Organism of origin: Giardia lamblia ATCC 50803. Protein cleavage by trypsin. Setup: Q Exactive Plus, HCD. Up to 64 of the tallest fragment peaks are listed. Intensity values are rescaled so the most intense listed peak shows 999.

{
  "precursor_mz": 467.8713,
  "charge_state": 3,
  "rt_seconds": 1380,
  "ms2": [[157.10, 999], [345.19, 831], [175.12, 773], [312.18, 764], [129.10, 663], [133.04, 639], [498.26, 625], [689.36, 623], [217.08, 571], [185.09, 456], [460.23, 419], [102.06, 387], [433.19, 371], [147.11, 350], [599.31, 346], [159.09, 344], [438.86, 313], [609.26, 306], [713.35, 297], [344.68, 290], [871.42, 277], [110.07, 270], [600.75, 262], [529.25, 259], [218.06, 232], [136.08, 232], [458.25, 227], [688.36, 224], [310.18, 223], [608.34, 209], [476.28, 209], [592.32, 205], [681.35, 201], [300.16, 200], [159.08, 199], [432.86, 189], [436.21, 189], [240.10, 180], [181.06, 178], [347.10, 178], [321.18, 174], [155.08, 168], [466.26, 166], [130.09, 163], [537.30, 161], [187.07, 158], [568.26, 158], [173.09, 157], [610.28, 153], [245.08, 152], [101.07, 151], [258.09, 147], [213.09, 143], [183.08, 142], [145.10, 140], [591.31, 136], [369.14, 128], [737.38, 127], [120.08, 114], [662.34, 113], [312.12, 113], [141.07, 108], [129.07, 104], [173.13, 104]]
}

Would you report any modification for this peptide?
Yes. To be listed: carbamidomethylation on C3.

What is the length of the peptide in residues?
It has 12 residues.

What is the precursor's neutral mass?
1400.592 Da, which is the difference m/z − 1.00728 multiplied by 3.

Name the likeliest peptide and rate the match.
SPC[Carbamidomethyl]GEGTNTWHR
Reliability: 99%

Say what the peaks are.
175.12 → y1
312.18 → y2
498.26 → y3
599.31 → y4
300.16 → y4^2+
713.35 → y5
871.42 → y7
436.21 → y7^2+
529.25 → y9^2+
609.26 → y10^2+
438.86 → y11^3+
185.09 → b2
600.75 → y10-NH3^2+
157.10 → a2
347.10 → int(C[Carbamidomethyl]GE)
102.06 → immonium E
110.07 → immonium H
133.04 → immonium C(cam)
159.09 → immonium W